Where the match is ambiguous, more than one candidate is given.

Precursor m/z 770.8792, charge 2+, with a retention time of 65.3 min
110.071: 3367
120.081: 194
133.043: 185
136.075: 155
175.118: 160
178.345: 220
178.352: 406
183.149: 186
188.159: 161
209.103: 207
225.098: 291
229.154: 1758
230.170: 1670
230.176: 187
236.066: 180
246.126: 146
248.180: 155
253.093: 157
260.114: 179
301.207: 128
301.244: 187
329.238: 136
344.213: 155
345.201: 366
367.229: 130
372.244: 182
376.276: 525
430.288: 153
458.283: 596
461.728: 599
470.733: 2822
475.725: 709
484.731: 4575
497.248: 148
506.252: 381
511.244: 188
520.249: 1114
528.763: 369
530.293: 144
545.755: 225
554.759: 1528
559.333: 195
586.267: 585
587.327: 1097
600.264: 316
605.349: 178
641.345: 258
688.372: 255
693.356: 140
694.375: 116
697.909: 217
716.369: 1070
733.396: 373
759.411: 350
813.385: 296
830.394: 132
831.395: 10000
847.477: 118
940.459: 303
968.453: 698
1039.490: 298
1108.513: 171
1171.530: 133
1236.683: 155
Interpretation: [+229.1629]-DLEEDHAC[+57.0215]IPI
Est. probability: 99%
Not ruled out: none found
Calculated mass: 1539.7442 Da
Precursor error: -0.2 ppm
Matched intensity: 70%
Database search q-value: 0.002
Peak assignments: [(831.395, "b5"), (484.731, "b6++"), (110.071, "immonium H"), (229.154, "y2"), (230.170, "tag ion"), (520.249, "b7++"), (587.327, "b3"), (716.369, "b4"), (475.725, "b6-H2O++"), (968.453, "b6"), (458.283, "b2"), (345.201, "b1"), (600.264, "b8++"), (940.459, "a6"), (1039.490, "b7"), (813.385, "b5-H2O"), (225.098, "internal DH-CO"), (688.372, "a4"), (209.103, "internal HA"), (559.333, "a3"), (511.244, "b7-H2O++"), (133.043, "immonium C(cam)"), (253.093, "internal DH"), (430.288, "a2")]

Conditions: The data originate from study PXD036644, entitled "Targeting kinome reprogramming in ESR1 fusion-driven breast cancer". Organisms in this study: Homo sapiens and Mus musculus. Sample conditions: material: patient-derived xenograft tumor; clinical group: ER-positive breast cancer; fraction: 04. The proteins had been digested by trypsin. MS/MS on LTQ Orbitrap, fragmentation by HCD.